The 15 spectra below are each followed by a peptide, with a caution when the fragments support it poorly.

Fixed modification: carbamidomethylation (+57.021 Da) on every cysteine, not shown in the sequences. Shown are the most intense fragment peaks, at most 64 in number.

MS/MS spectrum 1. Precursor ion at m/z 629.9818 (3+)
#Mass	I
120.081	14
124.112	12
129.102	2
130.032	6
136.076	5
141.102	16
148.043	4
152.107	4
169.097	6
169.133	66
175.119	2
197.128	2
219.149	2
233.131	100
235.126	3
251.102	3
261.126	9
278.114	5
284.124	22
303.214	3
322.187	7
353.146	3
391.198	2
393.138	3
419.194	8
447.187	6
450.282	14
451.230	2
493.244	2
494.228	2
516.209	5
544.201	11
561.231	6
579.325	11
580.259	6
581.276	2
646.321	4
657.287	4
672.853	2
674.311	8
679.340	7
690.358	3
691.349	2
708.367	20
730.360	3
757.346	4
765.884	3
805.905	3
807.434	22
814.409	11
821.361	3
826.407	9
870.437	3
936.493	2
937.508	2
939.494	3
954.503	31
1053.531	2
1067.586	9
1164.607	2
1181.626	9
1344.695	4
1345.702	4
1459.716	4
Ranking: {"M[+15.9949]LPADYNLFVEEFRK": "99%"}
Formula: C87H130N20O25S
Bond coverage: 12 of 14
Ion assignments:
m/z 303.214: y2
m/z 450.282: y3
m/z 579.325: y4
m/z 708.367: y5
m/z 807.434: y6
m/z 954.503: y7
m/z 1067.586: y8
m/z 1181.626: y9
m/z 1344.695: y10
m/z 672.853: y10^2
m/z 1459.716: y11
m/z 730.360: y11^2
m/z 765.884: y12^2
m/z 814.409: y13^2
m/z 261.126: b2
m/z 129.102: y1-H2O
m/z 690.358: y5-H2O
m/z 936.493: y7-H2O
m/z 1164.607: y9-NH3
m/z 197.128: b2-CH4SO
m/z 757.346: b7-CH4SO
m/z 870.437: b8-CH4SO
m/z 233.131: a2
m/z 141.102: int(PA-CO)
m/z 169.097: int(PA)
m/z 278.114: int(YN)
m/z 284.124: int(PAD)
m/z 391.198: int(YNL)
m/z 393.138: int(DYN)
m/z 447.187: int(PADY)
m/z 561.231: int(PADYN)
m/z 674.311: int(PADYNL)
m/z 120.081: imm. F
m/z 136.076: imm. Y
m/z 1345.702: y10+i

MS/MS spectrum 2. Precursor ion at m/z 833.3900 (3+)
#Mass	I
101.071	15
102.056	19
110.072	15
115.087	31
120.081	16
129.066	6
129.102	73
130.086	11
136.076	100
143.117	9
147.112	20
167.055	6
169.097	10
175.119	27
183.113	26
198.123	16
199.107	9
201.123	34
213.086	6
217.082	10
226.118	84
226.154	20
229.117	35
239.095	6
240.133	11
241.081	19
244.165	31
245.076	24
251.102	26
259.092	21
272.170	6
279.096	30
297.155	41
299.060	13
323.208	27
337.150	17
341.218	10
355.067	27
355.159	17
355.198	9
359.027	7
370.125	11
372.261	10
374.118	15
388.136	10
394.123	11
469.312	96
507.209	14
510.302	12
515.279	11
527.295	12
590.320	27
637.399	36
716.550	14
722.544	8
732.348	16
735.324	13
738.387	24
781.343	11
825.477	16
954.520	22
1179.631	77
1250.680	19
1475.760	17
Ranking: {"LDYDEEEEPQAPQESTPAPPKK": "99%"}
Formula: C108H164N26O42
Bond coverage: 11 of 21
Ion assignments:
m/z 147.112: y1
m/z 372.261: y3
m/z 469.312: y4
m/z 637.399: y6
m/z 825.477: y8
m/z 954.520: y9
m/z 1179.631: y11
m/z 590.320: y11^2
m/z 1250.680: y12
m/z 1475.760: y14
m/z 738.387: y14^2
m/z 229.117: b2
m/z 507.209: b4
m/z 129.102: y1-H2O
m/z 130.086: y1-NH3
m/z 201.123: a2
m/z 297.155: int(PQA)
m/z 323.208: int(PPK)
m/z 337.150: int(EPQ-H2O)
m/z 355.159: int(EPQ)
m/z 370.125: int(EEE-H2O)
m/z 374.118: int(DEE)
m/z 388.136: int(EEE)
m/z 394.123: int(DYD)
m/z 101.071: imm. Q
m/z 102.056: imm. E
m/z 136.076: imm. Y

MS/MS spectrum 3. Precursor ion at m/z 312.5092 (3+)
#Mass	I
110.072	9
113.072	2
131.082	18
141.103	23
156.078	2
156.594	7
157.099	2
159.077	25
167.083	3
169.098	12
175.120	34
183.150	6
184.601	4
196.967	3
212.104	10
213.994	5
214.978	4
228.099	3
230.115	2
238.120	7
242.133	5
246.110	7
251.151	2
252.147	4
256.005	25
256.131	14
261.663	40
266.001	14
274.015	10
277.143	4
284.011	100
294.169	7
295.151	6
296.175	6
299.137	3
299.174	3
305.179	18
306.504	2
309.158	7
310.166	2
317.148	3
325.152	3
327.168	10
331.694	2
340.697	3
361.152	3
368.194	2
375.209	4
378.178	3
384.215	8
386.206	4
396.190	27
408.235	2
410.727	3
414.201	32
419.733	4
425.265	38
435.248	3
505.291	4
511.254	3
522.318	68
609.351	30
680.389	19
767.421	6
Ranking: {"PASASPLHR": "99%"}
Formula: C40H66N14O12
Bond coverage: 8 of 8
Ion assignments:
m/z 175.120: y1
m/z 156.594: y2^2
m/z 425.265: y3
m/z 522.318: y4
m/z 261.663: y4^2
m/z 609.351: y5
m/z 305.179: y5^2
m/z 680.389: y6
m/z 340.697: y6^2
m/z 767.421: y7
m/z 384.215: y7^2
m/z 419.733: y8^2
m/z 169.098: b2
m/z 256.131: b3
m/z 327.168: b4
m/z 414.201: b5
m/z 511.254: b6
m/z 294.169: y2-H2O
m/z 295.151: y2-NH3
m/z 408.235: y3-NH3
m/z 505.291: y4-NH3
m/z 296.175: y5-H2O^2
m/z 331.694: y6-H2O^2
m/z 375.209: y7-H2O^2
m/z 410.727: y8-H2O^2
m/z 238.120: b3-H2O
m/z 309.158: b4-H2O
m/z 396.190: b5-H2O
m/z 141.103: a2
m/z 299.174: a4
m/z 386.206: a5
m/z 306.504: prec-H2O^3
m/z 131.082: int(AS-CO)
m/z 159.077: int(AS)
m/z 212.104: int(ASA-H2O)
m/z 228.099: int(SAS-H2O)
m/z 230.115: int(ASA)
m/z 246.110: int(SAS)
m/z 251.151: int(LH)
m/z 317.148: int(ASAS)
m/z 110.072: imm. H

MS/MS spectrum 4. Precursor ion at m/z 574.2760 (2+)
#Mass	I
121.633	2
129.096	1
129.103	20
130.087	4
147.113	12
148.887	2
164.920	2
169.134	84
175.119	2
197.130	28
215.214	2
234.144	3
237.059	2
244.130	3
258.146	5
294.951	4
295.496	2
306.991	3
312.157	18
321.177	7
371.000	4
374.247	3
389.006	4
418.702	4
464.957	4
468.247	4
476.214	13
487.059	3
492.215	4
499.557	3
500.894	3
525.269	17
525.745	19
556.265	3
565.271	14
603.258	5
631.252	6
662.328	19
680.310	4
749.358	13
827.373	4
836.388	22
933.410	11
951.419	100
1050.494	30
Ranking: {"PVDSSHGFSSK": "99%"}
Formula: C49H74N14O18
Bond coverage: 10 of 10
Ion assignments:
m/z 147.113: y1
m/z 234.144: y2
m/z 321.177: y3
m/z 468.247: y4
m/z 525.269: y5
m/z 662.328: y6
m/z 749.358: y7
m/z 836.388: y8
m/z 418.702: y8^2
m/z 951.419: y9
m/z 476.214: y9^2
m/z 1050.494: y10
m/z 525.745: y10^2
m/z 197.130: b2
m/z 312.157: b3
m/z 680.310: b7
m/z 827.373: b8
m/z 129.103: y1-H2O
m/z 130.087: y1-NH3
m/z 933.410: y9-H2O
m/z 492.215: b10-H2O^2
m/z 169.134: a2
m/z 565.271: prec-H2O^2

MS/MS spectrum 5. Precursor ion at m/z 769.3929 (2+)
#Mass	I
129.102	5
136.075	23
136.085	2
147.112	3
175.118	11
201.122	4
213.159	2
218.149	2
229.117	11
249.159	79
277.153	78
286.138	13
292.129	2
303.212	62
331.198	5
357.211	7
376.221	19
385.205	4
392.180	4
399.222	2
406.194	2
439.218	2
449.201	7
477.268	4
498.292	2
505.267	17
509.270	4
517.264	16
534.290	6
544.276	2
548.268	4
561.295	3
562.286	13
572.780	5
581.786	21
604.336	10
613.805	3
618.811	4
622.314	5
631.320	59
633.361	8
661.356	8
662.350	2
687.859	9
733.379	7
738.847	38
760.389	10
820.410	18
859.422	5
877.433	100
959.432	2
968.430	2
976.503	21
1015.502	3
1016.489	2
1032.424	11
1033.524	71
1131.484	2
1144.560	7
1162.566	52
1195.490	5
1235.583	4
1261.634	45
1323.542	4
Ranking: {"YIVEGVGSEVSDKR": "99%"}
Formula: C66H108N18O24
Bond coverage: 12 of 13
Ion assignments:
m/z 175.118: y1
m/z 303.212: y2
m/z 604.336: y5
m/z 733.379: y6
m/z 820.410: y7
m/z 877.433: y8
m/z 439.218: y8^2
m/z 976.503: y9
m/z 517.264: y10^2
m/z 1162.566: y11
m/z 581.786: y11^2
m/z 1261.634: y12
m/z 631.320: y12^2
m/z 687.859: y13^2
m/z 277.153: b2
m/z 376.221: b3
m/z 505.267: b4
m/z 562.286: b5
m/z 661.356: b6
m/z 1033.524: b10
m/z 1235.583: b12
m/z 859.422: y8-H2O
m/z 1016.489: y10-NH3
m/z 1144.560: y11-H2O
m/z 572.780: y11-H2O^2
m/z 622.314: y12-H2O^2
m/z 544.276: b5-H2O
m/z 1015.502: b10-H2O
m/z 249.159: a2
m/z 477.268: a4
m/z 534.290: a5
m/z 633.361: a6
m/z 760.389: prec-H2O^2
m/z 201.122: int(VE-CO)
m/z 213.159: int(IV)
m/z 229.117: int(VE)
m/z 286.138: int(VEG)
m/z 385.205: int(VEGV)
m/z 399.222: int(IVEG)
m/z 136.075: imm. Y

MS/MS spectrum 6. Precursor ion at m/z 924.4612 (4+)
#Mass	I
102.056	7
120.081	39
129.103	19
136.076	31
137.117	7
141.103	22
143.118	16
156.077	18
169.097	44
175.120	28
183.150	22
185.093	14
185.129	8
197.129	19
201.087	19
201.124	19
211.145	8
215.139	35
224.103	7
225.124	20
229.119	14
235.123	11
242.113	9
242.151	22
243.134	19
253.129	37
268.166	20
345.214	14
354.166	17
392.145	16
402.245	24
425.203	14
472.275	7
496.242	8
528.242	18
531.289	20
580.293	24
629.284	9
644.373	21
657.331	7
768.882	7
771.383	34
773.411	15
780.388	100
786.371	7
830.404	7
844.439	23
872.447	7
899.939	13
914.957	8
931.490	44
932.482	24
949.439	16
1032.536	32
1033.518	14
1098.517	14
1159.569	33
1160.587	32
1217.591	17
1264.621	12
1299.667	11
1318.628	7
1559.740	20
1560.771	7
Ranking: {"EIEAAGEALQSVHEVFSAPAVPSGTGQTSAELEVQR": "90%"}
Formula: C158H252N44O58
Bond coverage: 12 of 35
Ion assignments:
m/z 175.120: y1
m/z 402.245: y3
m/z 531.289: y4
m/z 644.373: y5
m/z 773.411: y6
m/z 844.439: y7
m/z 931.490: y8
m/z 1032.536: y9
m/z 1160.587: y10
m/z 1217.591: y11
m/z 1559.740: y15
m/z 780.388: y15^2
m/z 243.134: b2
m/z 771.383: y15-H2O^2
m/z 225.124: b2-H2O
m/z 354.166: b3-H2O
m/z 425.203: b4-H2O
m/z 496.242: b5-H2O
m/z 1318.628: b13-NH3
m/z 102.056: a1
m/z 215.139: a2
m/z 141.103: int(AP-CO)
m/z 169.097: int(AP)
m/z 185.093: int(PS)
m/z 185.129: int(AL)
m/z 197.129: int(VP)
m/z 201.087: int(EA)
m/z 201.124: int(EV-CO)
m/z 224.103: int(PSG-H2O)
m/z 229.119: int(EV)
m/z 242.113: int(PSG)
m/z 242.151: int(LQ)
m/z 268.166: int(PAV)
m/z 528.242: int(PSGTGQ)
m/z 120.081: imm. F

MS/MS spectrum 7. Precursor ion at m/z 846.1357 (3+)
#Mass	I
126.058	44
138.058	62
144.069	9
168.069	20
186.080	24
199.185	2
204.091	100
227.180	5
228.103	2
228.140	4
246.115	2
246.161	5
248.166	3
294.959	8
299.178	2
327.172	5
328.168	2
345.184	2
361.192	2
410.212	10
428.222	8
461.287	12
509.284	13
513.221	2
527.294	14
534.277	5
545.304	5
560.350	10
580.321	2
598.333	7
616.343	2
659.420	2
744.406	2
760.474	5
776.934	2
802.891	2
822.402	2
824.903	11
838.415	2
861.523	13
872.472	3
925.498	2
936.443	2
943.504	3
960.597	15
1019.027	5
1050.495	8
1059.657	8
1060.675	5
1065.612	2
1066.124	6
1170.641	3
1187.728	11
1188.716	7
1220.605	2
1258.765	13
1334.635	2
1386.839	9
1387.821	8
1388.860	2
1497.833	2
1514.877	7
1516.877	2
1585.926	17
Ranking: {"[+42.0106]-VHKSGTVTVAQQAQVVTTVVGGVTK": "60%"}
Ion assignments:
m/z 248.166: y2
m/z 560.350: y6
m/z 659.420: y7
m/z 760.474: y8
m/z 861.523: y9
m/z 960.597: y10
m/z 1059.657: y11
m/z 1187.728: y12
m/z 1258.765: y13
m/z 1514.877: y15
m/z 1585.926: y16
m/z 1065.612: y22^2
m/z 534.277: b5-NH3

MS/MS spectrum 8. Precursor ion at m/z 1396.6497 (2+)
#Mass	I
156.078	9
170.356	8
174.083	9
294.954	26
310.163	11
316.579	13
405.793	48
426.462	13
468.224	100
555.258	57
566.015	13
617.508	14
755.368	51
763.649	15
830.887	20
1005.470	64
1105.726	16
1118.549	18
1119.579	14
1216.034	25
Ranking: {"FTLPNAQDDDEGSNGILSYSLSPSQH": "90%"}
Formula: C119H178N32O46
Bond coverage: 7 of 25
Ion assignments:
m/z 156.078: y1
m/z 468.224: y4
m/z 555.258: y5
m/z 755.368: y7
m/z 1005.470: y9
m/z 1118.549: y10
m/z 1216.034: y23^2

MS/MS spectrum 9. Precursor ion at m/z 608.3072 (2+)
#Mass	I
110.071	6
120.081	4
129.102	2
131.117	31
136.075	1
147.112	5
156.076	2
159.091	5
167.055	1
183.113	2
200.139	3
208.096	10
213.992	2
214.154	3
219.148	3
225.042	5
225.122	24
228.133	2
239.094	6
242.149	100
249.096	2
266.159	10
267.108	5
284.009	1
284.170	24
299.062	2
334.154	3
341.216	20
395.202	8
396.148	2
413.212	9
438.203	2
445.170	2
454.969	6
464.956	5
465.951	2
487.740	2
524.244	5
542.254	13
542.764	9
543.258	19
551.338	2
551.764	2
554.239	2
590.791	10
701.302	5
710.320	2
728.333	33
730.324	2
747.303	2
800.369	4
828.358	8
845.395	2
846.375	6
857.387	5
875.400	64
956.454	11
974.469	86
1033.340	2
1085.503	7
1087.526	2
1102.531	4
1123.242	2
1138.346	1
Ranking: {"LQVFWEEHK": "99%"}
Formula: C58H82N14O15
Bond coverage: 8 of 8
Ion assignments:
m/z 147.112: y1
m/z 284.170: y2
m/z 413.212: y3
m/z 542.254: y4
m/z 728.333: y5
m/z 875.400: y6
m/z 438.203: y6^2
m/z 974.469: y7
m/z 487.740: y7^2
m/z 1102.531: y8
m/z 551.764: y8^2
m/z 242.149: b2
m/z 341.216: b3
m/z 129.102: y1-H2O
m/z 266.159: y2-H2O
m/z 395.202: y3-H2O
m/z 524.244: y4-H2O
m/z 710.320: y5-H2O
m/z 857.387: y6-H2O
m/z 956.454: y7-H2O
m/z 1085.503: y8-NH3
m/z 542.764: y8-H2O^2
m/z 543.258: y8-NH3^2
m/z 225.122: b2-NH3
m/z 214.154: a2
m/z 200.139: int(QV-CO)
m/z 228.133: int(QV)
m/z 249.096: int(EH-H2O)
m/z 267.108: int(EH)
m/z 334.154: int(FW)
m/z 396.148: int(EEH)
m/z 445.170: int(WEE)
m/z 110.071: imm. H
m/z 120.081: imm. F
m/z 159.091: imm. W

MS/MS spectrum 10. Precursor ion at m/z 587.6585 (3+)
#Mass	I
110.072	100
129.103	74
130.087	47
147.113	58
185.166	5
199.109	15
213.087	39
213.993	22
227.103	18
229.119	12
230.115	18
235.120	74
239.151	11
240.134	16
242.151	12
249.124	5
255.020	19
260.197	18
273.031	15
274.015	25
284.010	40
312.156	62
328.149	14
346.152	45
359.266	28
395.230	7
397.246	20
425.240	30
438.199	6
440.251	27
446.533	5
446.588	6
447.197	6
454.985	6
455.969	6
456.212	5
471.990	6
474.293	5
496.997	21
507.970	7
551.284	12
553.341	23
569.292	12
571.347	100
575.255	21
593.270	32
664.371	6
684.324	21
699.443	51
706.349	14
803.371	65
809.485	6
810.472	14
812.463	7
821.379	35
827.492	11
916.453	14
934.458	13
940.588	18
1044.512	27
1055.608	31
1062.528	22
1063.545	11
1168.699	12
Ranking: {"HPETQLDLQKPDVIK": "99%"}
Formula: C78H129N21O25
Bond coverage: 12 of 14
Ion assignments:
m/z 147.113: y1
m/z 260.197: y2
m/z 359.266: y3
m/z 474.293: y4
m/z 571.347: y5
m/z 699.443: y6
m/z 827.492: y7
m/z 940.588: y8
m/z 1055.608: y9
m/z 1168.699: y10
m/z 812.463: y14^2
m/z 235.120: b2
m/z 593.270: b5
m/z 706.349: b6
m/z 821.379: b7
m/z 934.458: b8
m/z 1062.528: b9
m/z 129.103: y1-H2O
m/z 130.087: y1-NH3
m/z 553.341: y5-H2O
m/z 809.485: y7-H2O
m/z 810.472: y7-NH3
m/z 346.152: b3-H2O
m/z 447.197: b4-H2O
m/z 575.255: b5-H2O
m/z 803.371: b7-H2O
m/z 916.453: b8-H2O
m/z 1044.512: b9-H2O
m/z 199.109: int(PE-CO)
m/z 213.087: int(PD)
m/z 227.103: int(PE)
m/z 229.119: int(LD)
m/z 230.115: int(TQ)
m/z 242.151: int(QL)
m/z 312.156: int(PDV)
m/z 328.149: int(PET)
m/z 425.240: int(PDVI)
m/z 440.251: int(KPDV)
m/z 456.212: int(PETQ)
m/z 569.292: int(PETQL)
m/z 684.324: int(PETQLD)
m/z 110.072: imm. H

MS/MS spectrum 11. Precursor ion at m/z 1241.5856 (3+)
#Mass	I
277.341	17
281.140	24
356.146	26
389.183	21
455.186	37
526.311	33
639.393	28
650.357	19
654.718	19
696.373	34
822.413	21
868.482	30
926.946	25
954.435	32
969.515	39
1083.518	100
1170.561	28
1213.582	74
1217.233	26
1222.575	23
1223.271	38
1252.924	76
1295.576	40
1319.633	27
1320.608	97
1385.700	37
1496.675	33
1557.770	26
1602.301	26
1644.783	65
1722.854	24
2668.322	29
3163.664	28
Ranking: {"ADIRIKEEEPDPEEWQLSGDSTLN[+0.9840]TNDLTHLR": "55%"}
Ion assignments:
m/z 526.311: y4
m/z 639.393: y5
m/z 969.515: y8
m/z 1385.700: y12
m/z 1557.770: y14
m/z 1644.783: y15
m/z 1083.518: b18^2
m/z 356.146: int(EEP)

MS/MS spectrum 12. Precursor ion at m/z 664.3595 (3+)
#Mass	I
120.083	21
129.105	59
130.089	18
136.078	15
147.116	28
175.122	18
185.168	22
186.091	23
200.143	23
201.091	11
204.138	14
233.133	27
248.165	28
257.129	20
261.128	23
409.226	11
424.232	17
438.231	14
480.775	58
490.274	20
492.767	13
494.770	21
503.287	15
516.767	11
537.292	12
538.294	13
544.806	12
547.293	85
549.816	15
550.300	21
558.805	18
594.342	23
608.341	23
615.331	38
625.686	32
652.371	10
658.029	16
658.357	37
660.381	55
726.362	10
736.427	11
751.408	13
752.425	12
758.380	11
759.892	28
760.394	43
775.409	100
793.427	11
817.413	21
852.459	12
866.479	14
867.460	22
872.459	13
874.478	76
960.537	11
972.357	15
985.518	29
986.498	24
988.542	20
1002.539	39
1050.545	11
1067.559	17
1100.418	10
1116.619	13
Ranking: {"EKKTKPYIQVDIGGGQTK via the M+1 peak": "90%"}
Formula: C88H148N24O28
Bond coverage: 9 of 17
Ion assignments:
m/z 147.116: y1
m/z 248.165: y2
m/z 490.274: y5
m/z 547.293: y6
m/z 660.381: y7
m/z 775.409: y8
m/z 874.478: y9
m/z 1002.539: y10
m/z 752.425: y14^2
m/z 129.105: y1-H2O
m/z 130.089: y1-NH3
m/z 758.380: y8-NH3
m/z 985.518: y10-NH3
m/z 492.767: y10-H2O^2
m/z 136.078: imm. Y

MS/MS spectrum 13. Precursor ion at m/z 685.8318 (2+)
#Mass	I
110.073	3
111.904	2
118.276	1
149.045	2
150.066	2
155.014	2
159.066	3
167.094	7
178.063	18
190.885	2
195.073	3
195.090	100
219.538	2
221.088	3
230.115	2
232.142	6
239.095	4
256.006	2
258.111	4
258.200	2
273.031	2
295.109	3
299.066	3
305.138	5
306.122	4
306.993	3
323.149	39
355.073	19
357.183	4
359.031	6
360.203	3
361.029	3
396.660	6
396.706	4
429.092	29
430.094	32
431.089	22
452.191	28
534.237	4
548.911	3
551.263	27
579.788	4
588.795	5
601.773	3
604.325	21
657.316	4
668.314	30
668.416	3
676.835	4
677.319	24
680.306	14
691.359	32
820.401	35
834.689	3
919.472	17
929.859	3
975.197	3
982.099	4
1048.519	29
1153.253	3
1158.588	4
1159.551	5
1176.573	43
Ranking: {"GHQEVESPFQGR": "99%"}
Formula: C58H87N19O20
Bond coverage: 9 of 11
Ion assignments:
m/z 232.142: y2
m/z 360.203: y3
m/z 604.325: y5
m/z 691.359: y6
m/z 820.401: y7
m/z 919.472: y8
m/z 1048.519: y9
m/z 1176.573: y10
m/z 588.795: y10^2
m/z 657.316: y11^2
m/z 195.090: b2
m/z 323.149: b3
m/z 452.191: b4
m/z 551.263: b5
m/z 680.306: b6
m/z 1159.551: y10-NH3
m/z 579.788: y10-H2O^2
m/z 305.138: b3-H2O
m/z 306.122: b3-NH3
m/z 534.237: b5-NH3
m/z 167.094: a2
m/z 677.319: prec-NH3^2
m/z 230.115: int(QE-CO)
m/z 258.111: int(QE)
m/z 357.183: int(QEV)
m/z 110.073: imm. H

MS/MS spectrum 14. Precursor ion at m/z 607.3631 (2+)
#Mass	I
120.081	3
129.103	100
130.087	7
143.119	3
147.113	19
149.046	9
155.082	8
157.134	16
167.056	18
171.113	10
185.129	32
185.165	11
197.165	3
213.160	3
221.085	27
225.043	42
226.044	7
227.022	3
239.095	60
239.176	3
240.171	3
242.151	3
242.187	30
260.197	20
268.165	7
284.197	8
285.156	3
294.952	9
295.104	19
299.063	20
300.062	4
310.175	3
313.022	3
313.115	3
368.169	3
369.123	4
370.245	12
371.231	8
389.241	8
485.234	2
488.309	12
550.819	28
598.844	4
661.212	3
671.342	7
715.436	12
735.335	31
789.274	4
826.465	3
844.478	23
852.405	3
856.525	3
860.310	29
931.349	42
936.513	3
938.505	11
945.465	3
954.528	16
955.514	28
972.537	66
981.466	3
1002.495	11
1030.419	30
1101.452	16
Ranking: {"LKQENIVELK": "99%"}
Formula: C54H96N14O17
Bond coverage: 8 of 9
Ion assignments:
m/z 147.113: y1
m/z 260.197: y2
m/z 389.241: y3
m/z 488.309: y4
m/z 715.436: y6
m/z 844.478: y7
m/z 972.537: y8
m/z 550.819: y9^2
m/z 242.187: b2
m/z 370.245: b3
m/z 954.528: b8
m/z 129.103: y1-H2O
m/z 130.087: y1-NH3
m/z 371.231: y3-H2O
m/z 826.465: y7-H2O
m/z 955.514: y8-NH3
m/z 936.513: b8-H2O
m/z 598.844: prec-NH3^2
m/z 485.234: int(QENI)

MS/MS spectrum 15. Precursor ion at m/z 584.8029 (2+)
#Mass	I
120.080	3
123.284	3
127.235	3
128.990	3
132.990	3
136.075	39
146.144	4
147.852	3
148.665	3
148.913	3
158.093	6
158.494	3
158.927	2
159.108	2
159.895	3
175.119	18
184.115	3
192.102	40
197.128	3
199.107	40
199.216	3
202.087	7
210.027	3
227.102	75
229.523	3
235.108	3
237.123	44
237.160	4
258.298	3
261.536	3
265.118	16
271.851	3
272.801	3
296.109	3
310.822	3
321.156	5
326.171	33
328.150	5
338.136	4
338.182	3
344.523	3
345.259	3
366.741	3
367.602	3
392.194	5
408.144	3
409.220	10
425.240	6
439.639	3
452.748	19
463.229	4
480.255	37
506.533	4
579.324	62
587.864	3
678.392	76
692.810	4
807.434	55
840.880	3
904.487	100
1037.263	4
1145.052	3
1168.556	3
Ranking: {"YTPEVVAAYR": "99%"}
Formula: C54H81N13O16
Bond coverage: 8 of 9
Ion assignments:
m/z 175.119: y1
m/z 338.182: y2
m/z 409.220: y3
m/z 480.255: y4
m/z 579.324: y5
m/z 678.392: y6
m/z 807.434: y7
m/z 904.487: y8
m/z 452.748: y8^2
m/z 265.118: b2
m/z 158.093: y1-NH3
m/z 321.156: y2-NH3
m/z 392.194: y3-NH3
m/z 463.229: y4-NH3
m/z 237.123: a2
m/z 199.107: int(TP)
m/z 227.102: int(PE)
m/z 235.108: int(AY)
m/z 326.171: int(PEV)
m/z 328.150: int(TPE)
m/z 425.240: int(PEVV)
m/z 136.075: imm. Y

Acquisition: The biological material was derived from Homo sapiens. Fragmented using HCD.